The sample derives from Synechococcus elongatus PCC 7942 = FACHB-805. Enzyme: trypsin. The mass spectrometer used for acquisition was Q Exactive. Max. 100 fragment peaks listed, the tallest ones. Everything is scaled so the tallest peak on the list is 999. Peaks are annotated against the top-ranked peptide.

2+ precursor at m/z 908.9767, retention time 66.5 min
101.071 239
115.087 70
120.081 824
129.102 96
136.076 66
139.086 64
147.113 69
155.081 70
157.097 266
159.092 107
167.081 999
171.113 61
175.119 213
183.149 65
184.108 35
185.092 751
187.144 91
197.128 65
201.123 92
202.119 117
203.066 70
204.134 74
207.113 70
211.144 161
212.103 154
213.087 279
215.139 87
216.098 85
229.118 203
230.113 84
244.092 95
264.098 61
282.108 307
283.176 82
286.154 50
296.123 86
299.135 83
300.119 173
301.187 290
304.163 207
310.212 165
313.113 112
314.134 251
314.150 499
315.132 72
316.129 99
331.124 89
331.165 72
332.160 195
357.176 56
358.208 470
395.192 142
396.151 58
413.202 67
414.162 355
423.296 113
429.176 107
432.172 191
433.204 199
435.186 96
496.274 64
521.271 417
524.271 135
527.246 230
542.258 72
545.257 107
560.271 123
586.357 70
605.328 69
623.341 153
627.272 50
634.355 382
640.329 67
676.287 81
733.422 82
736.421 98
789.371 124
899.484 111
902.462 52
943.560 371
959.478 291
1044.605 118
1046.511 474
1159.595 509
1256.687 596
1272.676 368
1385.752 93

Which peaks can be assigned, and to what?
101.071 Q immonium, 175.119 y1, 203.066 b2, 286.154 y2-H2O, 304.163 y2, 313.113 b3-H2O, 331.124 b3, 357.176 internal IQD, 414.162 b4-H2O, 432.172 b4, 433.204 y3, 527.246 b5-H2O, 545.257 b5, 640.329 b6-H2O, 676.287 y5, 789.371 y6, 902.462 y7, 959.478 y8, 1046.511 y9, 1159.595 y10, 1272.676 y11, 1385.752 y12

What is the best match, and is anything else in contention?
1) DSQTLILSGIIQDEER	0.90

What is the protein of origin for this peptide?
General secretion pathway protein D (Synpcc7942_2450, Q31KD9), residues 681 to 696 (other genes whose proteins hold it: 1).